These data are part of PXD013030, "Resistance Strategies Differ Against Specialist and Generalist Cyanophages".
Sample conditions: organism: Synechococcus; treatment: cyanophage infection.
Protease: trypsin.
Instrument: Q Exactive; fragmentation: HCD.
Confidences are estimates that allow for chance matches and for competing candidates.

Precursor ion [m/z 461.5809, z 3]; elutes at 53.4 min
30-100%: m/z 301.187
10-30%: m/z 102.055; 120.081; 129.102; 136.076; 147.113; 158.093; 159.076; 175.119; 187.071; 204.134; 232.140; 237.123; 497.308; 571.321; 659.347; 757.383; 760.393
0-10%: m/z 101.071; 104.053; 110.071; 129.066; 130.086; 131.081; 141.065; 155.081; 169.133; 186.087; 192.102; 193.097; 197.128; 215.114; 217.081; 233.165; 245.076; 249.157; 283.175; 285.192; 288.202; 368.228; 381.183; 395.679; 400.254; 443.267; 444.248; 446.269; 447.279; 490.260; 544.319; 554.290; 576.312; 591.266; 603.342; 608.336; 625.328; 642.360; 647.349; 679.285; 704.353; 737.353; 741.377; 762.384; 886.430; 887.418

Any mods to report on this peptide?
No reportable modification.

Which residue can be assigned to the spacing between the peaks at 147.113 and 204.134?
The separation is 57.021, consistent with glycine (G) at residue mass 57.021.

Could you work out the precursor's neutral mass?
M = (m/z − 1.00728) × 3 = 1381.721 Da.

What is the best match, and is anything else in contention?
* KGVTGQADEPVPGK (very high, 99%)

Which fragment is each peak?
147.11 -> y1, 204.13 -> y2, 301.19 -> y3, 400.25 -> y4, 497.31 -> y5, 249.16 -> y5(2+), 741.38 -> y7, 285.19 -> b3, 571.32 -> b6, 642.36 -> b7, 757.38 -> b8, 886.43 -> b9, 129.10 -> y1-H2O, 130.09 -> y1-NH3, 283.18 -> y3-H2O, 608.34 -> y6-H2O, 368.23 -> b4-H2O, 554.29 -> b6-NH3, 625.33 -> b7-NH3, 101.07 -> imm(Q), 102.06 -> imm(E)

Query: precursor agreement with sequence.
+0.5 ppm, based on a calculated m/z of 461.5807.

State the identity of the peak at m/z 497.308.
m/z 497.308 is y5: the last 5 residues (PVPGK), charge 1+.

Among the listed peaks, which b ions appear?
b3, b6, b7, b8 and b9.

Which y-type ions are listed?
y1, y2, y3, y4, y5 and y7.